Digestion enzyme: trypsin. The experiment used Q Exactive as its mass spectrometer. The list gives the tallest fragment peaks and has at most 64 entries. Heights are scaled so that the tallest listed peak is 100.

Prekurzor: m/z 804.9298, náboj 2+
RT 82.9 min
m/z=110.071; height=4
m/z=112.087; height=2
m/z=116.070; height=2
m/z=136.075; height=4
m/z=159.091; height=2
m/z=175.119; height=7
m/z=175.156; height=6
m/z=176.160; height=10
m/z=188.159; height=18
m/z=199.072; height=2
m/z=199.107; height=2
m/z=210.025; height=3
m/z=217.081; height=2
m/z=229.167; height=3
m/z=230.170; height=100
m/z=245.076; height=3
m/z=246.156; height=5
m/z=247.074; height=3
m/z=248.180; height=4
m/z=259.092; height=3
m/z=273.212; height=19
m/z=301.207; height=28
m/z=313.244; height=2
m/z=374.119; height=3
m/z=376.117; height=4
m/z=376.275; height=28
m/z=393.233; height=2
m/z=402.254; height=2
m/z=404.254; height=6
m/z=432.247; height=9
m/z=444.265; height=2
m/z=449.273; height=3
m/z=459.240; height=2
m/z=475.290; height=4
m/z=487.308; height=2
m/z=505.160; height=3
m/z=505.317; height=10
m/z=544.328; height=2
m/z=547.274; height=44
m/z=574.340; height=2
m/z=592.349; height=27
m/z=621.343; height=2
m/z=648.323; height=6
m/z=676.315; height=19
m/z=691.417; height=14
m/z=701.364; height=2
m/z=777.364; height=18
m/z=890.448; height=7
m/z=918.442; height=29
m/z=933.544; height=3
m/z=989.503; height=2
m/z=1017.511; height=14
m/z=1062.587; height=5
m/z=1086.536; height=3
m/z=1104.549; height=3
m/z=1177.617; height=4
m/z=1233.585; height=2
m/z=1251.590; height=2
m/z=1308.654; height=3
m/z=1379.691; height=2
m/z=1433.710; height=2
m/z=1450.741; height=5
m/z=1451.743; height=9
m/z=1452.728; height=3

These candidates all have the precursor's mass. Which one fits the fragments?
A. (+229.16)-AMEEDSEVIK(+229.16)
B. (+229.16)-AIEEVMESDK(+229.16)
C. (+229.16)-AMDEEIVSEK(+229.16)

The answer is (+229.16)-AMDEEIVSEK(+229.16), option C.

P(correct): 99%
Fragment matches: y1 (376.275), y2 (505.317), y3 (592.349), y4 (691.417), y6 (933.544), y7 (1062.587), y8 (1177.617), y9 (1308.654), b1 (301.207), b2 (432.247), b3 (547.274), b4 (676.315), b6 (918.442), b7 (1017.511), b8 (1104.549), b9 (1233.585), y2-H2O (487.308), y3-H2O (574.340), b8-H2O (1086.536), a1 (273.212), a2 (404.254), a4 (648.323), a6 (890.448), internal-SE-H2O (199.072), internal-SE (217.081), internal-DE (245.076), internal-MD (247.074), internal-EE (259.092), internal-DEE (374.119), internal-MDE (376.117), internal-MDEE (505.160), intact tag (230.170)